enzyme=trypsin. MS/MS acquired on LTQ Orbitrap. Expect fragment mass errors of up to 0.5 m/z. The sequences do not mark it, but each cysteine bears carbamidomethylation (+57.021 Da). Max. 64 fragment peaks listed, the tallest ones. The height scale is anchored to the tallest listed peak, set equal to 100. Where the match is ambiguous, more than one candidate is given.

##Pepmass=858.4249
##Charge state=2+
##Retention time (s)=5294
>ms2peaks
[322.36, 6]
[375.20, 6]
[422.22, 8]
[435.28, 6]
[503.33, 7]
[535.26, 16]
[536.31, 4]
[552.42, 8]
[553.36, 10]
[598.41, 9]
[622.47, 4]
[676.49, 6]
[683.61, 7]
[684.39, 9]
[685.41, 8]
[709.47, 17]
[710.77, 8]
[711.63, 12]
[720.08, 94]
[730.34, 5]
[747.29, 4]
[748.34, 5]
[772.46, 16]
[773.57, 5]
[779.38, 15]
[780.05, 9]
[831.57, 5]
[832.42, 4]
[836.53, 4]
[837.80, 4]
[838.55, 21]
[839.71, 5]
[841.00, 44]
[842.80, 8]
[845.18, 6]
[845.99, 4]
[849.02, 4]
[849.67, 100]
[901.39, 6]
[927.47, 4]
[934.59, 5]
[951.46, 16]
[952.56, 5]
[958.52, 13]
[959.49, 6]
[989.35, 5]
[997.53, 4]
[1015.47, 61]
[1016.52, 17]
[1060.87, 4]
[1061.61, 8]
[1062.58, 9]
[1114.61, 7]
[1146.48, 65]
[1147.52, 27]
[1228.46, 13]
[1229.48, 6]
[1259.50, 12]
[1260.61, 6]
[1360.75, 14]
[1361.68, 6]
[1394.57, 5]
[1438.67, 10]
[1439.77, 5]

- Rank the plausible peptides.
  QNLTIMGGESSYLFR - very strong

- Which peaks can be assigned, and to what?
  322.36 y2
435.28 y3
552.42 b5-H2O
553.36 b5-NH3
598.41 y4
684.39 b6-NH3
685.41 y5
772.46 y6
773.57 y6 M+1
849.67 parent-H2O++
901.39 y7
927.47 b9-NH3
958.52 y8
959.49 y8 M+1
997.53 y9-H2O
1015.47 y9
1016.52 y9 M+1
1146.48 y10
1147.52 y10 M+1
1360.75 y12
1361.68 y12 M+1
1394.57 b13

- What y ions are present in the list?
  y2, y3, y4, y5, y6, y7, y8, y9, y10 and y12.

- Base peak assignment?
  m/z 849.67 is labelled parent-H2O++, which refers to the whole peptide after loss of water.

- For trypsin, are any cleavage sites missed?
  The peptide contains none.

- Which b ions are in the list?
  b13.